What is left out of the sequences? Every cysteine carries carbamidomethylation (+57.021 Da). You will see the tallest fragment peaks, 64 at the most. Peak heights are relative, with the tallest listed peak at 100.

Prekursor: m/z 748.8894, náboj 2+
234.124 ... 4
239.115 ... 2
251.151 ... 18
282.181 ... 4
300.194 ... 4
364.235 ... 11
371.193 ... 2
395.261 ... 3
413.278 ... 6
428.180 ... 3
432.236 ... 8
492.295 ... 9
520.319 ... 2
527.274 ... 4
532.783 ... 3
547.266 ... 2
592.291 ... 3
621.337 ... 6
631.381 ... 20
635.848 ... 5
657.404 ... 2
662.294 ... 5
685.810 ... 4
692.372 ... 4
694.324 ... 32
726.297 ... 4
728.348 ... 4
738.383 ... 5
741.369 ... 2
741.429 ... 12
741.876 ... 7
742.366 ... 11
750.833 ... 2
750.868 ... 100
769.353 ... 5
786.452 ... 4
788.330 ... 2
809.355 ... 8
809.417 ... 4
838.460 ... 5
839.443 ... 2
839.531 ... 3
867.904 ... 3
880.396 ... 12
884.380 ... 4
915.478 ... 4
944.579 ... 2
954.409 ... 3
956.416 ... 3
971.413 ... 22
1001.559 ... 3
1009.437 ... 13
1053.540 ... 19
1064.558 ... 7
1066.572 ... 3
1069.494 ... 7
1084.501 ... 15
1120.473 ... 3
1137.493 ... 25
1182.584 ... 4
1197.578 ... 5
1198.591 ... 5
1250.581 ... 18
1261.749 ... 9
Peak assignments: b3-H2O (282.181) | b3 (300.194) | b4-H2O (395.261) | b4 (413.278) | y5-H2O (694.324) | y6 (769.353) | y7 (884.380) | y8 (971.413) | y9 (1084.501) | y10 (1197.578) | y10 isotope (1198.591)
Putative peptide: VTVIISDGCEYLK
Posterior probability: 90%
Mods: only the fixed ones
Calculated mass: 1495.7592 Da
Bond coverage: 5 of 12
Measured neutral mass: 1495.764 Da
Order not fixed by the main ion series: V1-V3, G8-K13
Apparently also in the isolation window: DTAAHYEPALLPEPNHVMLK (3+, m/z 749.38): y7 (838.460) | b9 (956.416) | y9 (1064.558) | b10 (1069.494) | b11 (1182.584)

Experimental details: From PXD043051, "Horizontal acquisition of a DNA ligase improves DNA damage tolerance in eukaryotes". The sample was obtained from Adineta vaga. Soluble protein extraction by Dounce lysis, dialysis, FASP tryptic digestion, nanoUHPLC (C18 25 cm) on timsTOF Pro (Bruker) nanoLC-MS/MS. The sample: material: whole animal soluble protein extract. Enzymatic digestion was performed using trypsin. The peptides were measured on timsTOF Pro.